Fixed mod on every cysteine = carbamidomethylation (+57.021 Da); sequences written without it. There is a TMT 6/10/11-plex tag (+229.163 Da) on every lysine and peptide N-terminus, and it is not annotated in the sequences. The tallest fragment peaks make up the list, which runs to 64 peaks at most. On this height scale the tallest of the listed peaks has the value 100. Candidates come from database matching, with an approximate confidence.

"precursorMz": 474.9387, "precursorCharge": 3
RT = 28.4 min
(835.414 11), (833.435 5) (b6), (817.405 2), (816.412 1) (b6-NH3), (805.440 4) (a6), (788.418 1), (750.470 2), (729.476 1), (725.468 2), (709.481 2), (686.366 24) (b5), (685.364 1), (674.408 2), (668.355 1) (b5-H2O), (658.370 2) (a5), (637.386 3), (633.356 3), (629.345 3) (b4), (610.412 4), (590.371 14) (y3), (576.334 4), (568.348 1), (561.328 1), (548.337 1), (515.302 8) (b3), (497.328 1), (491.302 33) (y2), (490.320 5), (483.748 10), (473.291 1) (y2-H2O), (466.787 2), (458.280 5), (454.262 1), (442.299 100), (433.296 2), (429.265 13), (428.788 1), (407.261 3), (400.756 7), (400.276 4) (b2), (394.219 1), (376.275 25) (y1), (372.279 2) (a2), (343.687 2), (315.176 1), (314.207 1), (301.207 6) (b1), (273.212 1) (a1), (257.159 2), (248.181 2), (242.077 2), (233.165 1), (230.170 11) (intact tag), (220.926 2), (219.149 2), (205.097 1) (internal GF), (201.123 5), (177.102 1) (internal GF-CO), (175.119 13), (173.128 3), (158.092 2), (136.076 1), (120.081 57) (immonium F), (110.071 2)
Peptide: AVDNGFVDK
Est. probability: 0.99
Not ruled out: nothing close
Mods: only the fixed ones
Monoisotopic mass: 1421.7920 Da
Mass error: +1.6 ppm
Matched intensity: 46%
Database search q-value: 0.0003
Source protein: Molybdate ABC transporter substrate-binding protein (modA, A0A6P1ZHP4)
Residues: 91-99
Taxon: Oceanidesulfovibrio marinus
Neutral mass: 1421.794 Da
Order not shown by the fragments: none

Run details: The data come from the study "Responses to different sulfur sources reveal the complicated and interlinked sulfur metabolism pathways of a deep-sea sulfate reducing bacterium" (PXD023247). Sample from Oceanidesulfovibrio marinus. The sample: run type: fraction series; strain: CS1; material: cells. The proteins had been digested by trypsin. Setup: Q Exactive Plus, HCD.